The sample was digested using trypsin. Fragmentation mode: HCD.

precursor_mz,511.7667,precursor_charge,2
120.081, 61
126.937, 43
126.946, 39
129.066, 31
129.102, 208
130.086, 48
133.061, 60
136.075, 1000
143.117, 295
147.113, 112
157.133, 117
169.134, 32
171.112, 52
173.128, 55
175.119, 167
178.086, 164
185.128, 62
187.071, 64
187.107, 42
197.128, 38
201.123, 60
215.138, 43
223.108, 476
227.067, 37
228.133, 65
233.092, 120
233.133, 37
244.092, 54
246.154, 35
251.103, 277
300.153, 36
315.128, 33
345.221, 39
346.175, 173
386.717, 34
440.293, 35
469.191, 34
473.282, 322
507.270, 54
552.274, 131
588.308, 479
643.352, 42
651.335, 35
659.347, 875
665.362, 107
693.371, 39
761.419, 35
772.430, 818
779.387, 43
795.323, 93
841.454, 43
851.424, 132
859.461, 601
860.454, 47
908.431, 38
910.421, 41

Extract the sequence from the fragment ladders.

Precursor m/z = 511.7667, charge = 2+, neutral mass = 1021.519 Da.

y series, reading in from the C-terminus, initial value water plus a proton (19.018):
y1 175.119: +156.101 = R
y2 246.154: +71.035 = A
y3 345.221: +99.067 = V
y4 473.282: +128.061 = Q
y5 588.308: +115.026 = D
y6 659.347: +71.039 = A
y7 772.430: +113.083 = L/I
y8 859.461: +87.031 = S
Step from the final y ion to the whole peptide (MH+): 163.07 = Y

Matched to YSLADQVAR, 1021.519 Da calc. The mass differences alone cannot distinguish L from I.

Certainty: 99%
Ions assigned:
imm(Y) 136.075
LA-CO internal 157.133
SL-CO internal 173.128
y1 175.119
LA internal 185.128
AD internal 187.071
SL internal 201.123
a2 223.108
b2-H2O 233.092
DQ internal 244.092
y2 246.154
b2 251.103
LAD internal 300.153
ADQ internal 315.128
y3 345.221
b3-H2O 346.175
y7(2+) 386.717
y4 473.282
y5 588.308
y6 659.347
y7 772.430
y8-H2O 841.454
y8 859.461
Probably mixed in: GLGEIGYNAK (2+), giving y1 147.113, b2 171.112, b3 228.133, y5 552.274, y6 665.362, y8 851.424